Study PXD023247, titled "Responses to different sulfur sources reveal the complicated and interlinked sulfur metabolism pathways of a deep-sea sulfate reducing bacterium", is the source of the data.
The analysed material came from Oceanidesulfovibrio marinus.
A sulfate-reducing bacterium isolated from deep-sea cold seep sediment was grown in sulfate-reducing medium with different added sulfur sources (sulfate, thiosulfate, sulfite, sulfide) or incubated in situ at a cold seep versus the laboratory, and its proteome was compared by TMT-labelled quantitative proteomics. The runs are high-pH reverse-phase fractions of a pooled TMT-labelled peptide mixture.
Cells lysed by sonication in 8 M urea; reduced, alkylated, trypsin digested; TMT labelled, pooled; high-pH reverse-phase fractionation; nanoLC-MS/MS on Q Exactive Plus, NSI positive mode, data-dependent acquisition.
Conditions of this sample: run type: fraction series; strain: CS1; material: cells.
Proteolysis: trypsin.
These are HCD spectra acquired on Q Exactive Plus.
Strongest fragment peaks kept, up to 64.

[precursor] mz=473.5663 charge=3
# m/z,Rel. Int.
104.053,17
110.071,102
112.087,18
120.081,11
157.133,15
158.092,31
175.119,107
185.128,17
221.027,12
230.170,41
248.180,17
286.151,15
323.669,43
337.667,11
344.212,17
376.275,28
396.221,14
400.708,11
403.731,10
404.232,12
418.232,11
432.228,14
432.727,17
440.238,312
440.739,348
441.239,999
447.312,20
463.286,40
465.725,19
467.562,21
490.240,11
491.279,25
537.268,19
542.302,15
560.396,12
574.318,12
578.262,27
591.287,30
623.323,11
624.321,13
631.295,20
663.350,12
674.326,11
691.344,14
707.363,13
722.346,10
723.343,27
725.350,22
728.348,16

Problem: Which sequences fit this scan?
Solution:
  (tmt)-GMC(cam)IHTWER - 99%

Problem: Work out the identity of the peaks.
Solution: 175.119 [y1+] | 490.240 [y3+] | 591.287 [y4+] | 728.348 [y5+] | 418.232 [b2+] | 578.262 [b3+] | 691.344 [b4+] | 158.092 [y1-NH3+] | 286.151 [y2-H2O+] | 663.350 [a4+] | 467.562 [prec-H2O+++] | 104.053 [imm M] | 110.071 [imm H] | 112.087 [imm R-NH3] | 230.170 [cleaved tag]